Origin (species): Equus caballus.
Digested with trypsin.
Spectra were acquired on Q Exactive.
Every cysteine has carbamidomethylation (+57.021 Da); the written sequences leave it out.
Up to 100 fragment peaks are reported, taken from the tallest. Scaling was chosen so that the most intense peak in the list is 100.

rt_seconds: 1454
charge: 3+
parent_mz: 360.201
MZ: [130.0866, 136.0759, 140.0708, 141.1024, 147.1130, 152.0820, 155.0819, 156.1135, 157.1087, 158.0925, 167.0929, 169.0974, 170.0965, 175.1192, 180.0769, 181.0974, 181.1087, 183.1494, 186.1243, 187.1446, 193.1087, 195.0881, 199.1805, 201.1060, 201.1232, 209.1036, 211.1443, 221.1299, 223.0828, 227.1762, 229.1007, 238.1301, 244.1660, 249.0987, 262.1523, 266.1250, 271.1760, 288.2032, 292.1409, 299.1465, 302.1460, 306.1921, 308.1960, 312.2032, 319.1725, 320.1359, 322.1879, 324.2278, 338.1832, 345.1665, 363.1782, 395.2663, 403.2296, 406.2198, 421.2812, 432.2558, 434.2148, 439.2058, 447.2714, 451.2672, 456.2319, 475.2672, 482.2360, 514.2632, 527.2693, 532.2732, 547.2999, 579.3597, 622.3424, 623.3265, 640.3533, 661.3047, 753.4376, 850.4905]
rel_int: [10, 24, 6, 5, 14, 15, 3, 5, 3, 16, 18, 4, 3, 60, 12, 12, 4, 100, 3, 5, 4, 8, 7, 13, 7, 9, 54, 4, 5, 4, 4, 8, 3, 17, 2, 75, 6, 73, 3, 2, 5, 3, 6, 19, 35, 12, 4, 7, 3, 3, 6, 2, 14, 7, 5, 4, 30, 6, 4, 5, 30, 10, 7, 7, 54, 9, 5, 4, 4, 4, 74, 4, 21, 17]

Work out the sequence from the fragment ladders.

Neutral mass 1077.581 Da (precursor m/z 360.201, 3+).

In the y series, reading runs from the C-terminus and begins at water plus a proton (19.018):
y1 175.1192: +156.1014 = R
y2 262.1523: +87.0331 = S
y3 319.1725: +57.0202 = G
y4 456.2319: +137.0594 = H
y5 527.2693: +71.0374 = A
y6 640.3533: +113.0840 = L/I
y7 753.4376: +113.0843 = L/I
y8 850.4905: +97.0529 = P
Taking the last y ion from MH+ leaves 228.10 = possibly D + L/I, or E + V, or M + P, or N + N

Reading, N- to C-terminus: {228.10}PLLAHGSR (unresolved stretches are given as masses). Any L could be I.

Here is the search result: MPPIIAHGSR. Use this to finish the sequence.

228.10 Da is MP, whose residues add up to 228.093.
The whole peptide comes to 1077.575 Da, against 1077.581 measured.

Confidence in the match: 99%
Annotation: [(266.1250, "internal-AHG"), (640.3533, "y6"), (175.1192, "y1"), (527.2693, "y5"), (319.1725, "y3"), (456.2319, "y4"), (753.4376, "y7"), (850.4905, "y8"), (158.0925, "y1-NH3"), (201.1060, "a2"), (324.2278, "internal-PII"), (439.2058, "y4-NH3"), (308.1960, "internal-PPI"), (421.2812, "internal-PPII"), (302.1460, "y3-NH3"), (623.3265, "y6-NH3"), (229.1007, "b2"), (322.1879, "internal-IAH"), (622.3424, "y6-H2O"), (157.1087, "y1-H2O"), (262.1523, "y2"), (395.2663, "internal-PIIA")]